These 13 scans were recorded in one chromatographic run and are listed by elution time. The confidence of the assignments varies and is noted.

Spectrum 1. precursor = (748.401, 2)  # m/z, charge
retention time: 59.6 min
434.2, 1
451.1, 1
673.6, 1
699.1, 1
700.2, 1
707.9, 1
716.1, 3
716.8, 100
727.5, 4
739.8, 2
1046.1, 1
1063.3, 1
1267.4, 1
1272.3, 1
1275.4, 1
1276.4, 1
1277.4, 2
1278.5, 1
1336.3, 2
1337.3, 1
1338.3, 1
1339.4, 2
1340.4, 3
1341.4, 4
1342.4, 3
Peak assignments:
- y1, 451.1
Likeliest peptide: (+304.21)-EM(+15.99)SEFTK(+304.21)
Posterior probability: 0.90
Intensity explained: 1%

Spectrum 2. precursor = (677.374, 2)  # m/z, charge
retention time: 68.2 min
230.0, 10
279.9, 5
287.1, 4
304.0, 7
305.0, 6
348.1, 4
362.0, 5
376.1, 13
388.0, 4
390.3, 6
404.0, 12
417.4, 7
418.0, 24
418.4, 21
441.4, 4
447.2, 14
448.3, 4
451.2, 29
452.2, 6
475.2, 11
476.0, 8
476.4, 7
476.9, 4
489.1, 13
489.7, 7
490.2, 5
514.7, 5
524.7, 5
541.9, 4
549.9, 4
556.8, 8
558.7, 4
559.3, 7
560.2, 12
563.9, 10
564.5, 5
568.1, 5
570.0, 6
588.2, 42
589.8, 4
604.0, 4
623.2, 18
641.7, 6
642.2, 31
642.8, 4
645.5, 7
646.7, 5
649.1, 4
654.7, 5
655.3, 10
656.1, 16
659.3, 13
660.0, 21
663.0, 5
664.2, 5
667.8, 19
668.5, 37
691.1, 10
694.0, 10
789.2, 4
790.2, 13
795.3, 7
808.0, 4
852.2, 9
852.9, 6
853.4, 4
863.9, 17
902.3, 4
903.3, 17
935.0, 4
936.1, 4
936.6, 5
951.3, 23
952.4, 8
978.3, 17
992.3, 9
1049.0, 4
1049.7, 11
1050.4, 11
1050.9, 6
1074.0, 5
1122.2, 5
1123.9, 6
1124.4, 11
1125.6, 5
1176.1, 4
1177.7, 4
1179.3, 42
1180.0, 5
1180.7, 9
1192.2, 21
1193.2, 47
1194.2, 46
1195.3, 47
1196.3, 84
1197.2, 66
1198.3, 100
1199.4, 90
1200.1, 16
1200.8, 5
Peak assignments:
- y2, 304.0
- y6, 660.0
- y9, 992.3
- b1, 362.0
- b2, 476.0
- b3, 623.2
- b4, 694.0
- b5, 795.3
- b6, 852.2
- b7, 951.3
- b8, 1050.4
- b9, 1179.3
- p-H2O++, 668.5
- b7 iso1, 952.4
Likeliest peptide: (+304.21)-GNFATGVVER
Posterior probability: 0.90
Intensity explained: 15%

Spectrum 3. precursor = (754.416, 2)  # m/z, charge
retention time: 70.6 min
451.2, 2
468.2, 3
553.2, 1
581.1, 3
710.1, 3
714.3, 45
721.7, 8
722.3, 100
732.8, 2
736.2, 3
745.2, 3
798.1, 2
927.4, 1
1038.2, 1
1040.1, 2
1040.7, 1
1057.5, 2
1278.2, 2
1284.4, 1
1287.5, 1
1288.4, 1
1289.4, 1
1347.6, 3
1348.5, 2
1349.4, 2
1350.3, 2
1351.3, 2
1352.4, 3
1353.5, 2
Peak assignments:
- b1, 468.2
- b2, 581.1
- p-H2O++, 745.2
Likeliest peptide: (+304.21)-YIEAM(+15.99)EK(+304.21)
Posterior probability: 0.90
Intensity explained: 4%

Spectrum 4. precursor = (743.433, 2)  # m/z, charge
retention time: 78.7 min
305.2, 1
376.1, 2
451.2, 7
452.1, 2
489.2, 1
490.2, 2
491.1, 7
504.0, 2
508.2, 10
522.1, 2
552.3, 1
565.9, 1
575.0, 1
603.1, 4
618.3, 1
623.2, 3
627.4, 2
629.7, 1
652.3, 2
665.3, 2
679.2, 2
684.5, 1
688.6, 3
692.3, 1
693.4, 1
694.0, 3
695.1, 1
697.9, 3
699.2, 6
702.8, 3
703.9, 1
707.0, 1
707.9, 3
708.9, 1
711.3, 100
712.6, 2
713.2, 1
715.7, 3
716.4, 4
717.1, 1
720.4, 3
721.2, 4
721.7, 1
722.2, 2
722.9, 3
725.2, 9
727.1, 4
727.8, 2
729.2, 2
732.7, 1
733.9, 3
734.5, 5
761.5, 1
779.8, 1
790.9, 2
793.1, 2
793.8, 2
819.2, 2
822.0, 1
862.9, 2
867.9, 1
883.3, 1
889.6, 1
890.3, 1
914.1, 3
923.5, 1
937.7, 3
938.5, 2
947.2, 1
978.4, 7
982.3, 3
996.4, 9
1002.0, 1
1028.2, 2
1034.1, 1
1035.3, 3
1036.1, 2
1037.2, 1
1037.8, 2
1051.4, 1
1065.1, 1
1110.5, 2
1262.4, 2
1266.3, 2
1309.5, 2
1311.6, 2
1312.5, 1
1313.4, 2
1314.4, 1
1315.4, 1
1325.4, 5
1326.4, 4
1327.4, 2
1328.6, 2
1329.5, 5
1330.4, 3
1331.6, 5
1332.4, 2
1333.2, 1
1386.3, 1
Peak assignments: no assignments
Likeliest peptide: no reliable match

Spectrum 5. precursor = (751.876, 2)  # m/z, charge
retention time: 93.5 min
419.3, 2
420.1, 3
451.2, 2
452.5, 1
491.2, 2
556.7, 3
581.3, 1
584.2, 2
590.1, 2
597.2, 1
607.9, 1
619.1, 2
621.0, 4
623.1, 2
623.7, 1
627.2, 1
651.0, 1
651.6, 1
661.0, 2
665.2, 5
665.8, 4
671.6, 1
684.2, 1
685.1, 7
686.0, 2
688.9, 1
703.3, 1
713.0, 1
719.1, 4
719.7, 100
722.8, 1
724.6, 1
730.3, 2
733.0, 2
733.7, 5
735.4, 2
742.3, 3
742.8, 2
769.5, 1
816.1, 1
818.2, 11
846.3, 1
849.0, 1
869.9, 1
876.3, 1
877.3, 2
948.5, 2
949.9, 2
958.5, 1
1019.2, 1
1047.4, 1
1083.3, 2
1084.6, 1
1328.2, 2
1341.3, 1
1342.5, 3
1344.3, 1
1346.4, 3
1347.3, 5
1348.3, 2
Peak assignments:
- y5, 685.1
- b1, 420.1
- b5, 818.2
- p-H2O++, 742.8
- y5 iso1, 686.0
Likeliest peptide: (+304.21)-DAVIDFM(+15.99)SER
Posterior probability: 0.90
Intensity explained: 11%

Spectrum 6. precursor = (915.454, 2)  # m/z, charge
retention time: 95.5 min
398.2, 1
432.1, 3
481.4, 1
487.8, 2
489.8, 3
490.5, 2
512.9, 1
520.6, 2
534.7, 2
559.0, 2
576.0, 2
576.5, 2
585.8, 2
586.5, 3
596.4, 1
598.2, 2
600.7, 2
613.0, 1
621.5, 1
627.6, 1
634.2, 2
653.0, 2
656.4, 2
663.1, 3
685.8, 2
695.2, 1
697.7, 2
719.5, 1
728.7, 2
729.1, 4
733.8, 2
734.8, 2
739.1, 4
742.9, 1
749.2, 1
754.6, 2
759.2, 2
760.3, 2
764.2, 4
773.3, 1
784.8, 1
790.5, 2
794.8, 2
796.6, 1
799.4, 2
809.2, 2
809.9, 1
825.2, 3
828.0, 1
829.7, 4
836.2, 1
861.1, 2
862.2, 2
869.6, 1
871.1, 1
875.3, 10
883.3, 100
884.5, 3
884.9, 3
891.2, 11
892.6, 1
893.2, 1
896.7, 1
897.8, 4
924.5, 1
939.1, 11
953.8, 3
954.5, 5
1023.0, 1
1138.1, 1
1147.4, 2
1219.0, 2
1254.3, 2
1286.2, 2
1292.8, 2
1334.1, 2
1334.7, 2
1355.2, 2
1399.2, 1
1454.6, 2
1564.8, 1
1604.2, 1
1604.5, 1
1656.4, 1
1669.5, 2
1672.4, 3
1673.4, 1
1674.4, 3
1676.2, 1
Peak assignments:
- y3, 432.1
- y8, 939.1
- y11, 1254.3
- y13, 1454.6
- b4, 663.1
- b6, 891.2
- b5-NH3, 759.2
Likeliest peptide: (+304.21)-AVTSIDGM(+15.99)TSDWAR
Posterior probability: 0.90
Intensity explained: 12%

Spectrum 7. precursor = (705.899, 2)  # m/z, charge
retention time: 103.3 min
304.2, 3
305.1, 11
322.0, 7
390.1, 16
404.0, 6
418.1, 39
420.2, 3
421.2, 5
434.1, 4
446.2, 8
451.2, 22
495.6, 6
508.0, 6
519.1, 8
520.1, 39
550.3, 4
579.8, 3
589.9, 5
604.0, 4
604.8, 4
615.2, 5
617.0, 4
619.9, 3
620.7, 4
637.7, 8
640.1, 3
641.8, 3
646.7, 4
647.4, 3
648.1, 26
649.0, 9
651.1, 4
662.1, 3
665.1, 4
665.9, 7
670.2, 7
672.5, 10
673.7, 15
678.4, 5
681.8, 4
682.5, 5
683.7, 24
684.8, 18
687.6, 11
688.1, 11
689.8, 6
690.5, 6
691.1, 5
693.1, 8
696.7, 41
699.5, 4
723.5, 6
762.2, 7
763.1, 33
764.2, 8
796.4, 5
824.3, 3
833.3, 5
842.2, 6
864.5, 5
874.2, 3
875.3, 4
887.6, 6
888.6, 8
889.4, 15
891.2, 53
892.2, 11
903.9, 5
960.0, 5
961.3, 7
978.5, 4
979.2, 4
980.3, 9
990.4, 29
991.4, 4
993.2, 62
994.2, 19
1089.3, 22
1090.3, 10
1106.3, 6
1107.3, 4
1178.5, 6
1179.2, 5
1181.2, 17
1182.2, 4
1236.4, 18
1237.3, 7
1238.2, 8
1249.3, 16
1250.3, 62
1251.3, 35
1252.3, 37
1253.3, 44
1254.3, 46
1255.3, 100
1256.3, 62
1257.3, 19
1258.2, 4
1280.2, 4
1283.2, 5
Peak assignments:
- y2, 322.0
- y4, 520.1
- y6, 763.1
- y7, 892.2
- y8, 993.2
- b1, 418.1
- b2, 519.1
- b3, 648.1
- b4, 762.2
- b5, 891.2
- b6, 990.4
- b7, 1089.3
- b8, 1236.4
- y3-NH3, 404.0
- y7-NH3, 875.3
- a1, 390.1
- p-H2O++, 696.7
- y6 iso1, 764.2
- b6 iso1, 991.4
- y8 iso1, 994.2
- b7 iso1, 1090.3
- b8 iso1, 1237.3
Likeliest peptide: (+304.21)-ITENEVVFR
Posterior probability: 0.99
Intensity explained: 35%

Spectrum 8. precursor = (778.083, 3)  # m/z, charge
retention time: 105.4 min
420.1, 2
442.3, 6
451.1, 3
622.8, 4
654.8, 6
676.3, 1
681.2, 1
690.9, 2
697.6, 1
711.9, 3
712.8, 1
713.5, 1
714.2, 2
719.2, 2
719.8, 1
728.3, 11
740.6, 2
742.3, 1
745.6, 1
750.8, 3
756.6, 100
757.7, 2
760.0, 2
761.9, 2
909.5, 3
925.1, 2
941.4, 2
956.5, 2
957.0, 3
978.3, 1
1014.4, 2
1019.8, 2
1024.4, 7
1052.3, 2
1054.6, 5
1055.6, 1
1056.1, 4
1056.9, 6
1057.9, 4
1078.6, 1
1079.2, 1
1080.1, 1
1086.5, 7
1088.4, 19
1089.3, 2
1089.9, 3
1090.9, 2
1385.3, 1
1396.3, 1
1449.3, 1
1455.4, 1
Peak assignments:
- y1, 451.1
- y2++, 442.3
- y5++, 654.8
- y10++, 957.0
- b5, 909.5
- b6, 1024.4
- b10++, 941.4
Likeliest peptide: (+304.21)-DFNVEDYM(+15.99)DK(+304.21)K(+304.21)
Posterior probability: 0.90
Intensity explained: 12%

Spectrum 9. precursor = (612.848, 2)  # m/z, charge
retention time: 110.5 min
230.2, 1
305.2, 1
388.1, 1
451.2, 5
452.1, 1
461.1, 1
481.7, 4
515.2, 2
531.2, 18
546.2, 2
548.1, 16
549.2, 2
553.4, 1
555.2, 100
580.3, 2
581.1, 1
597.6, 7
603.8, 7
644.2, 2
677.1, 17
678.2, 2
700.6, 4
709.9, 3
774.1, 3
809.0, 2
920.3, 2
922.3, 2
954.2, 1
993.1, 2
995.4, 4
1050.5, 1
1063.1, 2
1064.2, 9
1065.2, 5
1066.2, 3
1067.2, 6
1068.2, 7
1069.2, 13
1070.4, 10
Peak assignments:
- y5, 515.2
- b3, 709.9
- b5, 922.3
- b6, 993.1
- p-H2O++, 603.8
Likeliest peptide: (+304.21)-FEEVLAGR
Posterior probability: 0.90
Intensity explained: 6%

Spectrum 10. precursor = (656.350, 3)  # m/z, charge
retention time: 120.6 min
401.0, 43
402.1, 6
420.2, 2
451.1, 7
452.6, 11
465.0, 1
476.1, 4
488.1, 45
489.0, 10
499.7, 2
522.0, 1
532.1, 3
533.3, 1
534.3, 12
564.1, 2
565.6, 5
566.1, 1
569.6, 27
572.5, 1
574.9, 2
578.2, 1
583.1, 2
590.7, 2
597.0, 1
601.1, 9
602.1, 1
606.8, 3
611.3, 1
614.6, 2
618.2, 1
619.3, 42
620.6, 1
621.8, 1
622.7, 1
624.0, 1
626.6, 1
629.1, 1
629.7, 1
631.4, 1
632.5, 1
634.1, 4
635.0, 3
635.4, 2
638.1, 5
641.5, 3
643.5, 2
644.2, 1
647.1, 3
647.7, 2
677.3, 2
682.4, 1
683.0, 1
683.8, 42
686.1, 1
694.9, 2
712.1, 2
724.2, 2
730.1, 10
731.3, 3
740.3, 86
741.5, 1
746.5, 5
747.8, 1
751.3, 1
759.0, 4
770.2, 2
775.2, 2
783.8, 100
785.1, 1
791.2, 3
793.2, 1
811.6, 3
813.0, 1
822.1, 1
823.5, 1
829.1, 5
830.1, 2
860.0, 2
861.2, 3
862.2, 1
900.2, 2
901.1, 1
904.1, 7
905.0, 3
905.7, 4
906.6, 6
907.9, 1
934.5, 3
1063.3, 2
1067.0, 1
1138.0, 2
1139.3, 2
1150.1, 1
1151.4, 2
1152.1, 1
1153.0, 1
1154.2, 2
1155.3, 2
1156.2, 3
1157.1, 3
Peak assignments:
- y3, 401.0
- y4, 488.1
- y5, 601.1
- y6, 730.1
- y7, 829.1
- y8, 900.2
- y9++, 532.1
- b6, 791.2
- b7++, 452.6
- b8++, 534.3
- b9++, 569.6
- b10++, 619.3
- b11++, 683.8
- b12++, 740.3
- b13++, 783.8
- y5-H2O, 583.1
- a3, 476.1
- y3 iso1, 402.1
- y4 iso1, 489.0
- y5 iso1, 602.1
- y7 iso1, 830.1
- y8 iso1, 901.1
Likeliest peptide: (+304.21)-AAGATDIYAVELSPER
Posterior probability: 0.99
Intensity explained: 74%

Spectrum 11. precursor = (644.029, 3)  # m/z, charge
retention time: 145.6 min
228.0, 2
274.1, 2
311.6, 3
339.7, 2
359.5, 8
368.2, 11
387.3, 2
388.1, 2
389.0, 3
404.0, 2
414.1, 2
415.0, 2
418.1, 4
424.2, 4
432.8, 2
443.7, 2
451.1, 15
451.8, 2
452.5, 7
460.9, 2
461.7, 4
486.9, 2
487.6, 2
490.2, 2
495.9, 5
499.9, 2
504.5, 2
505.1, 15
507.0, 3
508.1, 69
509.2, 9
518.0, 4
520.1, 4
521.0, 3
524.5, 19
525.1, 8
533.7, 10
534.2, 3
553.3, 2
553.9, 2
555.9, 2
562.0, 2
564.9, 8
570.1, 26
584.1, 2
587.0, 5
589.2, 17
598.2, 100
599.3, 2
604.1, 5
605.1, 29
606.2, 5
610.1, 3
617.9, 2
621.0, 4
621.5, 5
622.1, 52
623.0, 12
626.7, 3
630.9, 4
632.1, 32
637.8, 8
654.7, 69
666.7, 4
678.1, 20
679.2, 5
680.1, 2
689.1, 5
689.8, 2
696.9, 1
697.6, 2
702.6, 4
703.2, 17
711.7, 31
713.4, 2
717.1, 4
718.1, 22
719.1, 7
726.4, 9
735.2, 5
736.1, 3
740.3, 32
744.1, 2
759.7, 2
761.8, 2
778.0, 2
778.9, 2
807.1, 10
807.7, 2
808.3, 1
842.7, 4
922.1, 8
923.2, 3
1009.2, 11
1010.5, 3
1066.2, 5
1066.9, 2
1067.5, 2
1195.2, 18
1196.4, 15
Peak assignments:
- y1, 451.1
- y2, 508.1
- y3, 622.1
- y4, 735.2
- y4++, 368.2
- y8++, 562.0
- y9++, 626.7
- b1, 418.1
- b3, 678.1
- b4, 807.1
- b5, 922.1
- b6, 1009.2
- b7, 1066.2
- b7++, 533.7
- b8, 1195.2
- b8++, 598.2
- b9++, 654.7
- b10++, 711.7
- b11++, 740.3
- y3-H2O, 604.1
- y3-NH3, 605.1
- y4-NH3, 718.1
- b7-H2O++, 524.5
- b8-H2O++, 589.2
- b6++ or y7++, 505.1
- b10-H2O++ or b10-NH3++, 703.2
- y2 iso1, 509.2
- y3-NH3 iso1, 606.2
- y3 iso1, 623.0
- b3 iso1, 679.2
- y4-NH3 iso1, 719.1
- b5 iso1, 923.2
- b8 iso1, 1196.4
Likeliest peptide: (+304.21)-LFIEDSGELNGK(+304.21)
Posterior probability: 0.99
Intensity explained: 72%

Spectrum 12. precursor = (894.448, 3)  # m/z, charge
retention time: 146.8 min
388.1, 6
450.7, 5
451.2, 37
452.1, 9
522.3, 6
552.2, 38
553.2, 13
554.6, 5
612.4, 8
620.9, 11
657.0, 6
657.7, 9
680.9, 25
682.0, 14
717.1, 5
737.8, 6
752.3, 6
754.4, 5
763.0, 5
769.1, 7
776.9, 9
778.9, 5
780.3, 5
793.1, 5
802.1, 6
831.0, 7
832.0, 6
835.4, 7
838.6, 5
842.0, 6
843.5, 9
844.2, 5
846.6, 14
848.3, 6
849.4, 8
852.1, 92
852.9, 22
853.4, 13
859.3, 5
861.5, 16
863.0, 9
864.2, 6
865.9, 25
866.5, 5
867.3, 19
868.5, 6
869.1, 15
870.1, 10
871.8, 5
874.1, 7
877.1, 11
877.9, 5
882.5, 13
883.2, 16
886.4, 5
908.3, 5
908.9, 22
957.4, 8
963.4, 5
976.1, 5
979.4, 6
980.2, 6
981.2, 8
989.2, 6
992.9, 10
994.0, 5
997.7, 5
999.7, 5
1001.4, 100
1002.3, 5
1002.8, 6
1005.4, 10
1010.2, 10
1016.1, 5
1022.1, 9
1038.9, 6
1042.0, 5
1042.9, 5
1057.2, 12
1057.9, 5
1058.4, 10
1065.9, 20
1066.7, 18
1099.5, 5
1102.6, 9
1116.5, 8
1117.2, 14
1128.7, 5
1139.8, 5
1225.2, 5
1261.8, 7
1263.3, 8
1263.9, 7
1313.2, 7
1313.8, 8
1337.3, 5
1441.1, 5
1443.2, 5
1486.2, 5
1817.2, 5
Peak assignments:
- y1, 451.2
- y2, 552.2
- y4, 752.3
- y5, 866.5
- y6, 979.4
- y8++, 620.9
- b8++, 657.7
- b11++, 852.1
- b12++, 908.3
- b14++, 1001.4
- b15++, 1065.9
- y5-H2O, 848.3
- y1 iso1, 452.1
- y2 iso1, 553.2
Likeliest peptide: (+304.21)-AEWSDEQYQNFINAETK(+304.21)
Posterior probability: 0.90
Intensity explained: 33%

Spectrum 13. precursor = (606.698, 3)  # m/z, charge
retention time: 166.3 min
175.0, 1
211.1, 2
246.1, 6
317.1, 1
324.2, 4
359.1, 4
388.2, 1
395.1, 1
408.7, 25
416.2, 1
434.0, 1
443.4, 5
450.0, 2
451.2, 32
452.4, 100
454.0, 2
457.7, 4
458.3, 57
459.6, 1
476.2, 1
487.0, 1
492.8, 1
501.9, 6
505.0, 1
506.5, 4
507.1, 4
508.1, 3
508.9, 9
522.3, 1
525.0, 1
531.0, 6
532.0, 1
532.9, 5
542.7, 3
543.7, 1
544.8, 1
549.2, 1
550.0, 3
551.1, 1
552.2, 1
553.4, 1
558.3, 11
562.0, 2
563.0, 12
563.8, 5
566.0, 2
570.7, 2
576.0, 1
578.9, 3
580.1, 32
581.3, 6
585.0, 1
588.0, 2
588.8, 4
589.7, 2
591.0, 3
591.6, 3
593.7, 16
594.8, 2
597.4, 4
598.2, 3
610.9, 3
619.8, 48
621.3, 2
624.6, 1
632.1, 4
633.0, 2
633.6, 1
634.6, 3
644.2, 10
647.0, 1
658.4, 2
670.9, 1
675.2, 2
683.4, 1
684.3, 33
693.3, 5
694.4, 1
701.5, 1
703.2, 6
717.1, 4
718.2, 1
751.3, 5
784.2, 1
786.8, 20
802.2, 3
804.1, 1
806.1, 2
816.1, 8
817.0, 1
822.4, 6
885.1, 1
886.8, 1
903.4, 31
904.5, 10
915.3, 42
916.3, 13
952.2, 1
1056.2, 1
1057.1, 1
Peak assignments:
- y1, 451.2
- y2, 580.1
- y3, 693.3
- y5, 903.4
- y5++, 452.4
- y6++, 501.9
- b4, 717.1
- b5, 816.1
- b5++, 408.7
- b6, 915.3
- b6++, 458.3
- b9++, 619.8
- b10++, 684.3
- b8++ or y2-NH3, 563.0
- y3 iso1, 694.4
- b4 iso1, 718.2
- b5 iso1, 817.0
- y5 iso1, 904.5
- b6 iso1, 916.3
Likeliest peptide: (+304.21)-DPEAVVPLLEK(+304.21)
Posterior probability: 0.99
Intensity explained: 66%
Protein match: Gp2 (2, B6V2Z0)

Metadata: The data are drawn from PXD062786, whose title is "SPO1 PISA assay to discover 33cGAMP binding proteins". Organism: Bacillus phage SPO1. Sample conditions: material: phage-infected cell lysate; extract: soluble protein after heat treatment (PISA); multiplexed conditions: buffer control, 3′3′-cGAMP 200 µM, 3′3′-cGG 200 µM; heat gradient 48–58 °C. Proteins were digested with trypsin. The instrument in this experiment was Orbitrap Eclipse; ions were fragmented by CID. Fragment m/z values are accurate only to about 0.5.